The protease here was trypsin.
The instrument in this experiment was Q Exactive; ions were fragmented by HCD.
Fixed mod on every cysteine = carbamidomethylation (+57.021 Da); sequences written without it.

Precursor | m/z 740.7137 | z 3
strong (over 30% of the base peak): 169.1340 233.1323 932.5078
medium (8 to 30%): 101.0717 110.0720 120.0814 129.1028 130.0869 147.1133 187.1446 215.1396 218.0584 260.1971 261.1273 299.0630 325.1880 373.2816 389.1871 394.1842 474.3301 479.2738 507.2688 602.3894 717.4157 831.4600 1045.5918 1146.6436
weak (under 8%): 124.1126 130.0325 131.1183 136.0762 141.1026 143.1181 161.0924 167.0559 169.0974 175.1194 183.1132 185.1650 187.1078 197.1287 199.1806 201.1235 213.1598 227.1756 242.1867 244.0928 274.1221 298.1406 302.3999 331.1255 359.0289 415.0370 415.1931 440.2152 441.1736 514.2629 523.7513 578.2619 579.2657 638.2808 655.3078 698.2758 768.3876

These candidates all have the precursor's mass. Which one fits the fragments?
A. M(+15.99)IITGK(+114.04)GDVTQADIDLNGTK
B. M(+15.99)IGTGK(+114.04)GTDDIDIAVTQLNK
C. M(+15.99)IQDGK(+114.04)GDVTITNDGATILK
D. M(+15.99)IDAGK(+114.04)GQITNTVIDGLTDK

C, i.e. M(+15.99)IQDGK(+114.04)GDVTITNDGATILK. Totals of matched b and y ions: 2 for A, 2 for B, 13 for C and 2 for D.

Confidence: firm
What each peak is: 101.0717 (imm(Q)); 129.1028 (y1-H2O); 130.0869 (y1-NH3); 147.1133 (y1); 183.1132 (int. VT-H2O); 187.1446 (y3^2); 197.1287 (b2-CH4SO); 199.1806 (int. IL-CO); 201.1235 (int. VT); 215.1396 (int. TI); 227.1756 (int. IL); 233.1323 (a2); 242.1867 (y2-H2O); 244.0928 (int. QD); 260.1971 (y2); 261.1273 (b2); 325.1880 (b3-CH4SO); 331.1255 (int. TND); 373.2816 (y3); 389.1871 (b3); 415.1931 (int. DGK(+114.04)); 440.2152 (b4-CH4SO); 474.3301 (y4); 514.2629 (int. K(+114.04)GDV); 579.2657 (b10-H2O^2); 602.3894 (y6); 717.4157 (y7); 831.4600 (y8); 932.5078 (y9); 1045.5918 (y10); 1146.6436 (y11)